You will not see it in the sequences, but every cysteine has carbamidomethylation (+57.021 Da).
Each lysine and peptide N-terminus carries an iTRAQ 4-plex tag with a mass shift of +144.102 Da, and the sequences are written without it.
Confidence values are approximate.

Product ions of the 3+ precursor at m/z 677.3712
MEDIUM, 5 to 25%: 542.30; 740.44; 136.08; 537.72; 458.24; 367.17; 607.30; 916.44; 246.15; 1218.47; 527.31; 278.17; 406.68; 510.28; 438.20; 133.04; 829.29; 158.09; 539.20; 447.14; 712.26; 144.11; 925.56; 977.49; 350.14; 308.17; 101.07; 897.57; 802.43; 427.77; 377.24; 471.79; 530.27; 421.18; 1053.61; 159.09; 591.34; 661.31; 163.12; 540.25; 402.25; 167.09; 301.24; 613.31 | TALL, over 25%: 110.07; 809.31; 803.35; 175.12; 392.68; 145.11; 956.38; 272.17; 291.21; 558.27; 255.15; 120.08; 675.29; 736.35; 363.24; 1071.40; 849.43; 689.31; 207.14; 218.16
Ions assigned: 175.12 y1 +R, 607.30 y5, 736.35 y6 +E, 849.43 y7 +L, 977.49 y8 +Q, 272.17 b3^2+ +IRE, 377.24 b5^2+ +PL, 427.77 b6^2+ +T, 925.56 b7 +A, 527.31 b8^2+ +Q, 591.34 b9^2+ +Q, 158.09 y1-NH3, 897.57 a7, 101.07 imm. Q, 145.11 tag ion
Candidate: IREPLTAQQLETTTER (very strong)
Precursor mass error: -0.4 ppm
Intensity explained: 24%
Bonds covered: 9 of 15
From protein: Coiled-coil and C2 domain-containing protein 1A (Cc2d1a, Q8K1A6)
Organism: Mus musculus

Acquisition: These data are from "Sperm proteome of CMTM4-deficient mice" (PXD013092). The sample was sourced from Mus musculus. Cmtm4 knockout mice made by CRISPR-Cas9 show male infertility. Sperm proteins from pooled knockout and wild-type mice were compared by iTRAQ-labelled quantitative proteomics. Recorded for this sample: material: sperm; itraq mix: Cmtm4 knockout and wild type. Digestion of the proteins employed trypsin. What were the spectra measured on? Q Exactive.